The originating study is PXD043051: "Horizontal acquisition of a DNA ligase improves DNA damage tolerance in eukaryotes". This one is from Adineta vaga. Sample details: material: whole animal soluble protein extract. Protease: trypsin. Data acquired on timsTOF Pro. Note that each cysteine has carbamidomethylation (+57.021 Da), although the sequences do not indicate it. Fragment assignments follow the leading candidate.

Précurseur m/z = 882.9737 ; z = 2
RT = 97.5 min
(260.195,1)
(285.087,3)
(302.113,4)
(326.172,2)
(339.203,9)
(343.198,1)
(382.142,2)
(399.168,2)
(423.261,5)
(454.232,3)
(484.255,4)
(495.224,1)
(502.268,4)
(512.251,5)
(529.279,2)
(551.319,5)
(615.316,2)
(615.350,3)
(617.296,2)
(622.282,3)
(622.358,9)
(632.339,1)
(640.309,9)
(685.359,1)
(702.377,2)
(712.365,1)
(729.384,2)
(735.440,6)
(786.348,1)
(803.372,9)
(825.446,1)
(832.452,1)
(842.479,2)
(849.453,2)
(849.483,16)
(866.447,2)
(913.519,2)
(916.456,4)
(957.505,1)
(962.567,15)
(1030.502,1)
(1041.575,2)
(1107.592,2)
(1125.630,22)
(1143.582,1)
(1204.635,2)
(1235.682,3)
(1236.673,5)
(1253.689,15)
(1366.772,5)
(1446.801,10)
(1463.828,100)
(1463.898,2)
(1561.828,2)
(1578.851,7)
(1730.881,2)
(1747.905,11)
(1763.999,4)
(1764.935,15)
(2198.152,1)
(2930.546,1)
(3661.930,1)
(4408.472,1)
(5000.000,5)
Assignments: 260.195 y2 +LK, 423.261 y3 +Y, 551.319 y4 +Q, 622.358 y5 +A, 735.440 y6 +L, 849.483 y7 +N, 962.567 y8 +L, 1125.630 y9 +Y, 1253.689 y10 +Q, 1366.772 y11 +L, 1463.828 y12 +P, 1578.851 y13 +D, 302.113 b2 +WD, 399.168 b3 +P, 512.251 b4 +L, 640.309 b5 +Q, 803.372 b6 +Y, 916.456 b7 +L, 1030.502 b8 +N, 1143.582 b9 +L, 832.452 y7-NH3, 1236.673 y10-NH3, 1446.801 y12-NH3, 1561.828 y13-NH3, 786.348 b6-NH3, 484.255 a4, 1764.935 p, 326.172 DPL internal, 339.203 PLQ internal, 454.232 DPLQ internal, 502.268 PLQY internal, 615.350 PLQYL internal
Best hit: WDPLQYLNLAQYLK
Chance of being right: 99%
PTMs: none
Formula: C85H125N19O22
Calculated mass: 1763.9247 Da
Precursor mass error: +4.6 ppm
Observed mass: 1763.933 Da
Residues the ladder does not order: L13-K14